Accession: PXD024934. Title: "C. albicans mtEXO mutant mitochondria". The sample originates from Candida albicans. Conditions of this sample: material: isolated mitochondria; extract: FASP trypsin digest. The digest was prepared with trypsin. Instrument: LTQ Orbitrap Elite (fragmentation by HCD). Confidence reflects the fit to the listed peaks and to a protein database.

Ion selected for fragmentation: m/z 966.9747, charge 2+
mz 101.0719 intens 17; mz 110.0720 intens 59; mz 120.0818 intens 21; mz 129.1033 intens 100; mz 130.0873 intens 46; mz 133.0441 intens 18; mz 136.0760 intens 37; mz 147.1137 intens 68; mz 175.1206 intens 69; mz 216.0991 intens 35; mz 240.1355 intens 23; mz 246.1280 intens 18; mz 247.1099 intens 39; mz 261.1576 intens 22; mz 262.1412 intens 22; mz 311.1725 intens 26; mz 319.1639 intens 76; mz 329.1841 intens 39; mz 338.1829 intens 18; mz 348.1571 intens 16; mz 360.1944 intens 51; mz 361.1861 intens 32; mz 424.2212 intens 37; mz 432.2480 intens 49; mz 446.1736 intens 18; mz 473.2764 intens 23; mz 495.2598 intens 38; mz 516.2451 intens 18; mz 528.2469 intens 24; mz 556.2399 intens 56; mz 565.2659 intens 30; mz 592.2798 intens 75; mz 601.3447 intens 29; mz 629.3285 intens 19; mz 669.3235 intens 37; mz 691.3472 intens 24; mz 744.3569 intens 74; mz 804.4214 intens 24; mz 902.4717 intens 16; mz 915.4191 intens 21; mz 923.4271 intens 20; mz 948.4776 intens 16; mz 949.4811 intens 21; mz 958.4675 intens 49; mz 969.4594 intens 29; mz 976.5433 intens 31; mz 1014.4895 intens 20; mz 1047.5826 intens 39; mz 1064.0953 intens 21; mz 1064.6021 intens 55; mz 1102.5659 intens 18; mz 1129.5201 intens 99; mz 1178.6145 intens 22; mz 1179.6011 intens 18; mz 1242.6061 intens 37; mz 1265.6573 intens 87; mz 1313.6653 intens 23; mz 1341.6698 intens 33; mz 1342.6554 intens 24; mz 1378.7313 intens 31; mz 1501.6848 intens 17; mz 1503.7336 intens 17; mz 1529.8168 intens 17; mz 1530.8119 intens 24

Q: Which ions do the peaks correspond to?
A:
  147.1137 y1
  262.1412 y2
  319.1639 y3
  432.2480 y4
  592.2798 y5
  691.3472 y6
  516.2451 b4
  629.3285 b5
  744.3569 b6
  915.4191 b8
  1014.4895 b9
  1129.5201 b10
  565.2659 b10^2+
  1242.6061 b11
  1341.6698 b12
  129.1033 y1-H2O
  130.0873 y1-NH3
  958.4675 precursor-NH3^2+
  446.1736 C(+57.02)IGD internal
  133.0441 imm. C(cam)

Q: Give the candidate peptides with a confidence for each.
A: RTEELN(+0.98)GNVDIVC(+57.02)IGDK (confidence 0.99)

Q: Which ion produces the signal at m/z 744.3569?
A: Assignment for m/z 744.3569: b6, i.e. the first 6 residues (RTEELN), charge 1+.